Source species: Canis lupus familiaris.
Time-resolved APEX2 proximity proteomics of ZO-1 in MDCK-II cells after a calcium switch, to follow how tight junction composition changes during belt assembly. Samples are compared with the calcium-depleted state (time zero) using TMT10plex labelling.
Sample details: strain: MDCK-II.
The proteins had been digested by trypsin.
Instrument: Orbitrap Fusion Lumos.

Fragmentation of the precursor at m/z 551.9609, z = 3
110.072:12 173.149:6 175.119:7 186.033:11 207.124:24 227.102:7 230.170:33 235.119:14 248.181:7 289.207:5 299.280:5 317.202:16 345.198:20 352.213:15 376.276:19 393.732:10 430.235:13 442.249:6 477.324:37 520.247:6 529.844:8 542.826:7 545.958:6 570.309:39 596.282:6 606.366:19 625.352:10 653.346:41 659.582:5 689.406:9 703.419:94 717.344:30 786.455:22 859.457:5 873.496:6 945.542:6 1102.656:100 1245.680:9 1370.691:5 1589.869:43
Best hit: (tmt)-DPAGM(ox)PHPETK(tmt)
Conf.: 0.99
Other possibilities: none
Mods: a TMT 6/10/11-plex tag on the N-terminus, oxidation on M5 and a TMT 6/10/11-plex tag on K11; Explained intensity: 60%; Bonds covered: 8 of 10; Residues the ladder does not order: A3-G4, P6-H7
Peak labels: 376.276 (y1), 477.324 (y2), 606.366 (y3), 703.419 (y4), 352.213 (y4++), 345.198 (b1), 442.249 (b2), 570.309 (b4), 717.344 (b5), 1245.680 (y10-CH4SO), 653.346 (b5-CH4SO), 317.202 (a1), 545.958 (parent-H2O+++), 207.124 (int PH-CO), 227.102 (int PE), 235.119 (int PH), 110.072 (imm. H), 230.170 (tag ion)